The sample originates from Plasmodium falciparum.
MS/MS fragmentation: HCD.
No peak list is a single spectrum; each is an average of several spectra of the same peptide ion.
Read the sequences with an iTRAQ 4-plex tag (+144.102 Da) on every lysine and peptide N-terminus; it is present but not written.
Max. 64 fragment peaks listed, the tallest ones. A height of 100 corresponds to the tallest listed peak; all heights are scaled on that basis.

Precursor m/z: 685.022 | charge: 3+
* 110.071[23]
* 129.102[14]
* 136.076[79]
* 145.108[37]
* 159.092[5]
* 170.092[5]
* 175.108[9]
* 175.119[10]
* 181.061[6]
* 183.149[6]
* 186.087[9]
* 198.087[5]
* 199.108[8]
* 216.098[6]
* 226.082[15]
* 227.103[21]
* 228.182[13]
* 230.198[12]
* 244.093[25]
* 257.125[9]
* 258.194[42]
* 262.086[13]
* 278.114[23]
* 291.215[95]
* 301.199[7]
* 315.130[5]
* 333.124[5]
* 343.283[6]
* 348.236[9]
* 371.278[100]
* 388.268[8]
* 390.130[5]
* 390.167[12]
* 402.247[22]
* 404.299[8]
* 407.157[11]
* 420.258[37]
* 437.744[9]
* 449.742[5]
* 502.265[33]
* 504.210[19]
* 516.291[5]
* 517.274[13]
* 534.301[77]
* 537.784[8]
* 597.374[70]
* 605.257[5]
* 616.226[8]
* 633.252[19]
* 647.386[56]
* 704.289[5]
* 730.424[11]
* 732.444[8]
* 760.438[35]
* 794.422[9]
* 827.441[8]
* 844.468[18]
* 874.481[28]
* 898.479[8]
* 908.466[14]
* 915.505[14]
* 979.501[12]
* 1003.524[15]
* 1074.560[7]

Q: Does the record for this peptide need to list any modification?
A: Yes. To be listed: oxidation on M11.

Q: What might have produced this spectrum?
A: LIPEYNEAANM(ox)LNEK - 0.99

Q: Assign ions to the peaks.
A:
* 291.215 = y(1)
* 420.258 = y(2)
* 534.301 = y(3)
* 647.386 = y(4)
* 794.422 = y(5)
* 908.466 = y(6)
* 979.501 = y(7)
* 258.194 = b(1)
* 371.278 = b(2)
* 597.374 = b(4)
* 760.438 = b(5)
* 874.481 = b(6)
* 1003.524 = b(7)
* 1074.560 = b(8)
* 402.247 = y(2)-H2O
* 516.291 = y(3)-H2O
* 517.274 = y(3)-NH3
* 730.424 = y(5)-CH4SO
* 844.468 = y(6)-CH4SO
* 915.505 = y(7)-CH4SO
* 230.198 = a(1)
* 343.283 = a(2)
* 732.444 = a(5)
* 186.087 = AN internal
* 199.108 = PE-CO internal
* 216.098 = NE-CO internal
* 226.082 = NE-H2O internal
* 227.103 = PE internal
* 244.093 = NE internal
* 257.125 = AAN internal
* 262.086 = NM(ox) internal
* 278.114 = YN internal
* 315.130 = NEA internal
* 333.124 = ANM(ox) internal
* 390.167 = PEY internal
* 407.157 = EYN internal
* 504.210 = PEYN internal
* 633.252 = PEYNE internal
* 704.289 = PEYNEA internal
* 136.076 = imm. Y
* 145.108 = intact tag

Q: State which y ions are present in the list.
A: y1, y2, y3, y4, y5, y6 and y7.